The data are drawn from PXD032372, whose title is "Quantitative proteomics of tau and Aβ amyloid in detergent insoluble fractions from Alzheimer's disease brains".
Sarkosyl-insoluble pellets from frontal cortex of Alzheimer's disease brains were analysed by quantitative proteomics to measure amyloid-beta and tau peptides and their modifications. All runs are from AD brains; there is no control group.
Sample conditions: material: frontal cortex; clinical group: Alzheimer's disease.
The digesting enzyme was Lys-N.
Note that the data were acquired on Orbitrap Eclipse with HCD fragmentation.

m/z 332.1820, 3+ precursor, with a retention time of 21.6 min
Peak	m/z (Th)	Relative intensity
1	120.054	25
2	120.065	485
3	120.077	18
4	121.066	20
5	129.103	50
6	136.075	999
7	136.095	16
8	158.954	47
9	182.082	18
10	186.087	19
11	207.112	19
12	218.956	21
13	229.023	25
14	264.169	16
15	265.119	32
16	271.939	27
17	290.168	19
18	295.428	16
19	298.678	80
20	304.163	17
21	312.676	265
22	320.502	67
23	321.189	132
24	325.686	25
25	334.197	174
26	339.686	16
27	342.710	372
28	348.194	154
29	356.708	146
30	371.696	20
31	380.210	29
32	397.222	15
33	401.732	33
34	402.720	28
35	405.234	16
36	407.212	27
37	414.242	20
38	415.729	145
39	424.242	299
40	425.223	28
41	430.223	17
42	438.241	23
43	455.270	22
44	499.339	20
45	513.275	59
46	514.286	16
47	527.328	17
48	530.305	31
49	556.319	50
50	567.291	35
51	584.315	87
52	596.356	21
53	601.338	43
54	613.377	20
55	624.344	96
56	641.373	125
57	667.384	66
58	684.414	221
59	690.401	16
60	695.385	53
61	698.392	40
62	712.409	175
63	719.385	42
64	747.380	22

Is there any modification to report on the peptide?
No reportable modification.

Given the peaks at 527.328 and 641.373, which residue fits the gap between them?
A gap of 114.045 fits asparagine (N), residue mass 114.043.

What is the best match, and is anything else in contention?
KERLNAYT
Confidence: 0.98
Other contenders: n/a

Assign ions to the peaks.
120.07 (y1), 136.08 (imm Y), 186.09 (int(NA)), 264.17 (b4^2), 265.12 (y2-H2O), 312.68 (b5-NH3^2), 321.19 (b5^2), 348.19 (b6-NH3^2), 356.71 (b6^2), 397.22 (b3-NH3), 414.24 (b3), 438.24 (b7^2), 455.27 (int(RLNA)), 513.28 (int(ERLN)), 527.33 (b4), 613.38 (a5), 624.34 (b5-NH3), 641.37 (b5), 684.41 (a6), 695.39 (b6-NH3), 712.41 (b6), 719.39 (y6-H2O)